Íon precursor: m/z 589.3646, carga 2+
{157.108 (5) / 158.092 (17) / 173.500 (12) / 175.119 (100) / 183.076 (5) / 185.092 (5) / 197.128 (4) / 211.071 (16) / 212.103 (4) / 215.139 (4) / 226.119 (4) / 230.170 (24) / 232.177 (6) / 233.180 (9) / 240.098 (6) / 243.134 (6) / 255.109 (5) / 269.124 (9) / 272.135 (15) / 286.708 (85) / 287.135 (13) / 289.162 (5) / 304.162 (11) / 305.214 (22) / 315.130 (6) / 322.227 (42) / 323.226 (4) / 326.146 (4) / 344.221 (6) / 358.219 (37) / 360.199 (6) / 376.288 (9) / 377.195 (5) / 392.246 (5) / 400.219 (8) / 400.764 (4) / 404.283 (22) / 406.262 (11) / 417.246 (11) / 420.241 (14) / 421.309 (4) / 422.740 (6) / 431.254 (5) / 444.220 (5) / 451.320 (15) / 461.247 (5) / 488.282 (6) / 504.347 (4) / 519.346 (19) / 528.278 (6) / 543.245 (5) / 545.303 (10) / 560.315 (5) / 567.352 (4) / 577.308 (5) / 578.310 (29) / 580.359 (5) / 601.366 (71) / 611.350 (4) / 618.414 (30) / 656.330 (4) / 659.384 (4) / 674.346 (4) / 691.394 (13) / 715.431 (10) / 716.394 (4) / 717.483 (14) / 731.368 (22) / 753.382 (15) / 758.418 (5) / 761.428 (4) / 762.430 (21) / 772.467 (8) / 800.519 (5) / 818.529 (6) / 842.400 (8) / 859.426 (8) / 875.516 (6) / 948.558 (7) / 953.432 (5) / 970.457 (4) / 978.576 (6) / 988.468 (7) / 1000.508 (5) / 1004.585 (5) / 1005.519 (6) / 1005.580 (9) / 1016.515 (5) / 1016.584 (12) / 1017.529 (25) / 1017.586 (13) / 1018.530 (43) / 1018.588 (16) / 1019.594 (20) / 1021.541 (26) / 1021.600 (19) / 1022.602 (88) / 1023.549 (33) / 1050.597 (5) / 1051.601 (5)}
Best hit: [TMTpro]-TLVVTANR, 0.99
Modified residues: a TMTpro tag on the N-terminus
Error: -0.4 ppm
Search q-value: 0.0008
Protein match: Immunoglobulin superfamily member 11 (Igsf11, Q5U2P2)
Protein positions: 368-375
Observed mass: 1176.715 Da
Order not fixed by the main ion series: none
Peak annotations: 157.108 = y1-18 | 158.092 = y1-17 | 175.119 = y1 | 272.135 = y2-17 | 289.162 = y2 | 305.214 = intact tag | 360.199 = y3 | 406.262 = b1 | 444.220 = y4-17 | 461.247 = y4 | 519.346 = b2 | 560.315 = y5 | 580.359 = precursor-18(2+) | 618.414 = b3 | 659.384 = y6 | 717.483 = b4 | 772.467 = y7 | 800.519 = b5-18 | 818.529 = b5

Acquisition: Biological source: Rattus norvegicus. Conditions of this sample: material: whole brain. The digestion used trypsin. Instrument: Orbitrap Fusion, HCD.